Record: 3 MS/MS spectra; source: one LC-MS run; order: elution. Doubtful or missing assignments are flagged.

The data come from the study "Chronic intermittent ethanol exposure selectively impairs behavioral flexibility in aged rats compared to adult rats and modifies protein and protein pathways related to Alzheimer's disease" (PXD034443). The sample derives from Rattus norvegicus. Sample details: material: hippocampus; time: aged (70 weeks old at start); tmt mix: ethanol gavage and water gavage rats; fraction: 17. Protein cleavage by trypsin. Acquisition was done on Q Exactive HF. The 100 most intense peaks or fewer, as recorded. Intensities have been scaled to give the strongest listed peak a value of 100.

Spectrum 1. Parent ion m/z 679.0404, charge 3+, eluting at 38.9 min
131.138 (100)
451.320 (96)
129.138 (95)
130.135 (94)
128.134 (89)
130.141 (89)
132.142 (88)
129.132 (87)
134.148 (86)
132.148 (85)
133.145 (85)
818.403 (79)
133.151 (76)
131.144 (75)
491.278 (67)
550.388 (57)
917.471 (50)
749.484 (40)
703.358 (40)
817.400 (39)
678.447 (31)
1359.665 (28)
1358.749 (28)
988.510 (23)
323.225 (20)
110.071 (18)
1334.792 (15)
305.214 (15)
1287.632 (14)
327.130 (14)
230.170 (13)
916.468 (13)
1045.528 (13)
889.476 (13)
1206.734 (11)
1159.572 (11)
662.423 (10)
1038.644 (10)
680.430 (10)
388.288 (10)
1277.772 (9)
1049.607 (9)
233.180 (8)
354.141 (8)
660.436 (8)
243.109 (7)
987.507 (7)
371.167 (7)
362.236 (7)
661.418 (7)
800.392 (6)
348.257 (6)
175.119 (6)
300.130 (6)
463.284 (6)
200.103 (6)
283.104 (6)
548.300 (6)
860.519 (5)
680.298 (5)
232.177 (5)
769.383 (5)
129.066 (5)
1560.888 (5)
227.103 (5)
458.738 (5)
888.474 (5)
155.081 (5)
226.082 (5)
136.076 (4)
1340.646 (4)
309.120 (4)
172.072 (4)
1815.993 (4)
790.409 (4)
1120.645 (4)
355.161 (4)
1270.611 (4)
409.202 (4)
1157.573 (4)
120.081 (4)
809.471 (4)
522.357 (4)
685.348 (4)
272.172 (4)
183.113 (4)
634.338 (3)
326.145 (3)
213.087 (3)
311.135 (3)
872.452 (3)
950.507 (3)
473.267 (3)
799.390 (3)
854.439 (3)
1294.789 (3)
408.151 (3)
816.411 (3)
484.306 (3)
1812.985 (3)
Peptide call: [TMTpro]-GEPN[Deamidated]NVAGNQAQVK[TMTpro] (98%)
Calculated mass: 2034.0991 Da
Intensity explained: 71%
From protein: Peptidyl-prolyl cis-trans isomerase FKBP4 (Fkbp4, Q9QVC8)
Assignments: reporter 128.134, reporter 129.132, reporter 129.138, reporter 130.135, reporter 130.141, reporter 131.138, reporter 131.144, reporter 132.142, reporter 132.148, reporter 133.145, reporter 133.151, reporter 134.148, internal AGN 243.109, internal GNQ 300.130, tag ion 305.214, internal PN[Deamidated]N 327.130, b1 362.236, internal AGNQ 371.167, y1 451.320, a2 463.284, b2-H2O 473.267, b2 491.278, y2 550.388, y3-H2O 660.436, y3-NH3 661.418, b4-H2O 685.348, b4 703.358, y4 749.484, b5-H2O 799.390, b5 817.400, y5-NH3 860.519, a6 888.474, b6 916.468, b7 987.507, b11-NH3 1340.646

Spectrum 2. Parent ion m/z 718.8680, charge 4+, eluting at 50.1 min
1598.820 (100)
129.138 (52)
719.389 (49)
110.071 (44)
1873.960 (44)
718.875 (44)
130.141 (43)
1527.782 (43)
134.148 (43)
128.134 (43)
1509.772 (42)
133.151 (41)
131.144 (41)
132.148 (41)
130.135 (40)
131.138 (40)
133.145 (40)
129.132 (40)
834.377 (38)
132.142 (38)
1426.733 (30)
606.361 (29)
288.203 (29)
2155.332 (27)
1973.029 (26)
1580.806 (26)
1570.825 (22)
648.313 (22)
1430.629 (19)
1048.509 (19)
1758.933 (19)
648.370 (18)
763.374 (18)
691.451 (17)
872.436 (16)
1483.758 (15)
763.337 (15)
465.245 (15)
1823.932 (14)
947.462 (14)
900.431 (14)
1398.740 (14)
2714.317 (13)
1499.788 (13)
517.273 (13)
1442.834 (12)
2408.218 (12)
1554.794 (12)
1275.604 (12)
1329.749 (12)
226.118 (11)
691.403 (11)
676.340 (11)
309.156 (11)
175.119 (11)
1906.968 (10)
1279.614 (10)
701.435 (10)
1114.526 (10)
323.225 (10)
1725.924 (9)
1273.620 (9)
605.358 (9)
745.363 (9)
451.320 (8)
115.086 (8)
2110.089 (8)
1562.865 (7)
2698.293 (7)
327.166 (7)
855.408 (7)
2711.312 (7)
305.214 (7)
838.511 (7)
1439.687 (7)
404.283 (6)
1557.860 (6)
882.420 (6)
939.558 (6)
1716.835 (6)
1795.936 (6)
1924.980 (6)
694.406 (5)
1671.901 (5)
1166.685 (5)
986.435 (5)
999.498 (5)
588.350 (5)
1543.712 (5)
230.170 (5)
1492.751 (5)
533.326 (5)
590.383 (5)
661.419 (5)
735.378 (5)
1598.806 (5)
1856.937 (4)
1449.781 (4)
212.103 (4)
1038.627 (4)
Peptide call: [TMTpro]-TLAAHDRDNQTAPQTLADMGGDLR isolated at M+1 (99%)
Calculated mass: 2870.4266 Da
Intensity explained: 61%
From protein: HECT and RLD domain containing E3 ubiquitin protein ligase family member 1 (Herc1, A0A0G2JTT6)
Assignments: imm. H 110.071, reporter 128.134, reporter 129.132, reporter 129.138, reporter 130.135, reporter 130.141, reporter 131.138, reporter 131.144, reporter 132.142, reporter 132.148, reporter 133.145, reporter 133.151, reporter 134.148, y1 175.119, internal PQ 226.118, y2 288.203, tag ion 305.214, internal PQT-H2O 309.156, internal PQT 327.166, y5 517.273, b3 590.383, y6 648.313, b4 661.419, y7 763.337, y8 834.377, y9 947.462, y10 1048.509, y12 1273.620, a10 1398.740, b10 1426.733, a11 1499.788, b11-H2O 1509.772, b11 1527.782, a12 1570.825, b12-H2O 1580.806, b12 1598.820, a14 1795.936, b14 1823.932, b15-H2O 1906.968, b15 1924.980

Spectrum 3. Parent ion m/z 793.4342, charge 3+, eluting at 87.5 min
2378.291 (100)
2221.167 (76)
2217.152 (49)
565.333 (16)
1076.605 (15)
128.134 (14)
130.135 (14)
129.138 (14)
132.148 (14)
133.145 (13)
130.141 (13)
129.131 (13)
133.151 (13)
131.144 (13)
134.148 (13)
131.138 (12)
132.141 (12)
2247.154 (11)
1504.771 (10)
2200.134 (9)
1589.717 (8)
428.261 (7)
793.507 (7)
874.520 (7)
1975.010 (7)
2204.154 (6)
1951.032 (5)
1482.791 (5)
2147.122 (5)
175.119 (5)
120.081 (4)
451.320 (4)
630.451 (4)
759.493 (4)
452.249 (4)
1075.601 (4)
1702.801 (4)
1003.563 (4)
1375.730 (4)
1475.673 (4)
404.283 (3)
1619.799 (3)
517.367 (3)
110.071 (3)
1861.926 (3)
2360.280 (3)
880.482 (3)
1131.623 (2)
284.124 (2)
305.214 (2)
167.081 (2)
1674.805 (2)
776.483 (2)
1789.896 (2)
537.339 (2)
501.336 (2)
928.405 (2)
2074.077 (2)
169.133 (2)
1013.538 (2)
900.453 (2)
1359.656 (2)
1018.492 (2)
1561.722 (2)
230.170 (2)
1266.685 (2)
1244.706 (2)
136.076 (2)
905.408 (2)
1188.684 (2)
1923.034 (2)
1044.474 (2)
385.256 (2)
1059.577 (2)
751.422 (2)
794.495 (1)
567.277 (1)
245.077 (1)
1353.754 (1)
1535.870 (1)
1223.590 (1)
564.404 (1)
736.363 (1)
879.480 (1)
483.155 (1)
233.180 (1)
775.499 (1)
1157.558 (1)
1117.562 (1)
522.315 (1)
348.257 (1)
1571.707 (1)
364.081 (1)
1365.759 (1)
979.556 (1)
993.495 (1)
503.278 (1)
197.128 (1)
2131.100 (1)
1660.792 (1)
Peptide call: unidentified